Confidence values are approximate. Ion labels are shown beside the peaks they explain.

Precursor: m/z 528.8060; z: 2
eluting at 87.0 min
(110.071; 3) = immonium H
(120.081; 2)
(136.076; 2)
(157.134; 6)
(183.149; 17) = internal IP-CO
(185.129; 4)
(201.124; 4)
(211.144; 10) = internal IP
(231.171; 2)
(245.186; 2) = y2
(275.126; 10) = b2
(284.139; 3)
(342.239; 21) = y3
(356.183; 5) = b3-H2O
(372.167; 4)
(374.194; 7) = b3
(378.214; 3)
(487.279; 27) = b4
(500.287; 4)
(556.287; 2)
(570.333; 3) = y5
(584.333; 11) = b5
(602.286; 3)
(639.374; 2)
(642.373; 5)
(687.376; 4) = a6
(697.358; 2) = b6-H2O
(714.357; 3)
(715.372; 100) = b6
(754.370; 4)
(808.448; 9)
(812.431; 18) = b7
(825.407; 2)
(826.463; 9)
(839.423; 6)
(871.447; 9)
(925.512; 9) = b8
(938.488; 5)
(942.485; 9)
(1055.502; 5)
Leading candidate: HHVIPMPLL
ID confidence: 99%
Alternatives: n/a
Formula: C50H81N13O10S; Precursor mass error: +2.3 ppm; Share of listed intensity explained: 70%; Backbone bonds with an ion: 7 of 8; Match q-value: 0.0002; Protein's organism: Homo sapiens; Order taken from the database: none
Apparently also in the isolation window: LAAYHPWVV (2+), giving 185.129 -> b2; 500.287 -> y4; 556.287 -> b5; 839.423 -> b7; 871.447 -> y7; 938.488 -> b8; 942.485 -> y8

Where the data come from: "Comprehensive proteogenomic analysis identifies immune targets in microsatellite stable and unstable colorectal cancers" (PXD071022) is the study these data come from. The sample analysed here came from Homo sapiens. Sample conditions: material: primary tumor tissue (colon); clinical group: colorectal adenocarcinoma; extract: HLA class I peptides (W6/32 immunoprecipitation). Protease treatment was omitted before the peptides were measured. Acquisition instrument: Orbitrap Ascend.